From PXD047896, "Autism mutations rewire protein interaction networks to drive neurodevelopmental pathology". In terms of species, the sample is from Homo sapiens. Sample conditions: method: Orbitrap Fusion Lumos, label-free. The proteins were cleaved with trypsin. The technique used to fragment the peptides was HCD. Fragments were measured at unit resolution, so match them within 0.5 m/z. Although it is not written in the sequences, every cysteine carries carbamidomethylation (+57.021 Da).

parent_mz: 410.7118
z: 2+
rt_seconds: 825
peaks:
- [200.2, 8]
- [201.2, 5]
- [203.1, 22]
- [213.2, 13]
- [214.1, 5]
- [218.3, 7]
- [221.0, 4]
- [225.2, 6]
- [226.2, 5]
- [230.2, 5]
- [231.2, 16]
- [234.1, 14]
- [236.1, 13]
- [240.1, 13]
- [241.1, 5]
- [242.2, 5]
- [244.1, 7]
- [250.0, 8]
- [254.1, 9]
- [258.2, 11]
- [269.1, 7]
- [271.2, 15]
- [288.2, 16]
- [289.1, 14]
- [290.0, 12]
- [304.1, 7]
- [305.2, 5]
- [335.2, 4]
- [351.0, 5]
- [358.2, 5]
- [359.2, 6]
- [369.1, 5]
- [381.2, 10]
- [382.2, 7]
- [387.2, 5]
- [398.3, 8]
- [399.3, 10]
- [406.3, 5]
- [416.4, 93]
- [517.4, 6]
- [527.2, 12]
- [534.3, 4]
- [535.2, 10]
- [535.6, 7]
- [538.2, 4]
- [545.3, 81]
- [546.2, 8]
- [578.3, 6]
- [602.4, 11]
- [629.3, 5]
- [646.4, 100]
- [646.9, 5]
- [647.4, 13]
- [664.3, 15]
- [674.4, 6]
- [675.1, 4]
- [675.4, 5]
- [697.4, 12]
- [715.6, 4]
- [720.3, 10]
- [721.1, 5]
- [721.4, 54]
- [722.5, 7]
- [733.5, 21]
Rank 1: SSTEQIR
Assignment confidence: 98%
Mods: none; Formula: C32H57N11O14; Theoretical neutral mass: 819.4086 Da; Precursor error: +0.5 ppm; Matched intensity: 44%; Cleavages seen: 5 of 6; Order not fixed by the main ion series: I6-R7
Fragment ions:
y(2) 288.2
y(3) 416.4
y(4) 545.3
y(5) 646.4
y(6) 733.5
y(2)-17 271.2
y(3)-18 398.3
y(3)-17 399.3
b(3)-18 258.2
b(4)-18 387.2
y(4) 13C 546.2